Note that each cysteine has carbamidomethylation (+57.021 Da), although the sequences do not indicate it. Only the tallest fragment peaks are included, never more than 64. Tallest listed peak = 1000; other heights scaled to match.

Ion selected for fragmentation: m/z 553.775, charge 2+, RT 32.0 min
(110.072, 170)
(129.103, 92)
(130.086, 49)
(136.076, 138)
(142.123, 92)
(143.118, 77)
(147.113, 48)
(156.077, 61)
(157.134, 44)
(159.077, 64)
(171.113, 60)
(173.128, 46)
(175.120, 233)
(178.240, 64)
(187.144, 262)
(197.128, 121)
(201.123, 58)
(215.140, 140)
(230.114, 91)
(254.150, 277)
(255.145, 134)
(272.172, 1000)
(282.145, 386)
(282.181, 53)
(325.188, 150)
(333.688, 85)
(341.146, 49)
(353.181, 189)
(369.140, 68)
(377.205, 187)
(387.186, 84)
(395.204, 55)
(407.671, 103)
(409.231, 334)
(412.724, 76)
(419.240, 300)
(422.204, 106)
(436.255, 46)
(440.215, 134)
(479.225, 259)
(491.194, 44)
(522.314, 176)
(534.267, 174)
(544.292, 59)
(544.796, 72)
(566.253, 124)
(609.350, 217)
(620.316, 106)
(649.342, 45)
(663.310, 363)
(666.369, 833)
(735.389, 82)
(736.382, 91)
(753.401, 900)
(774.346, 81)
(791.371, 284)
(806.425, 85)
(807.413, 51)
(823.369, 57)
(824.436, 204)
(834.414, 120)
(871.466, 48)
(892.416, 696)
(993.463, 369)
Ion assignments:
| m/z | ion |
|---|---|
| 175.120 | y(1) +R |
| 272.172 | y(2) +P |
| 419.240 | y(3) +F |
| 534.267 | y(4) +D |
| 663.310 | y(5) +E |
| 791.371 | y(6) +Q |
| 892.416 | y(7) +T |
| 993.463 | y(8) +T |
| 215.140 | b(2) +IT |
| 255.145 | y(2)-NH3 |
| 774.346 | y(6)-NH3 |
| 387.186 | y(6)-H2O 2+ |
| 197.128 | b(2)-H2O |
| 187.144 | a(2) |
Shortlist:
* ITTQEDFPR [90%]
PTMs: none
Molecular formula: C48H75N13O17
Calculated mass: 1105.5404 Da
Backbone bonds with an ion: 8 of 8
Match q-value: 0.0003
Measured neutral mass: 1105.535 Da

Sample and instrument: The sample analysed here came from Moorella thermoacetica ATCC 39073. The sample: strain: ATCC 39073. The proteins were cleaved with trypsin. Acquisition: HCD on Orbitrap Fusion Lumos.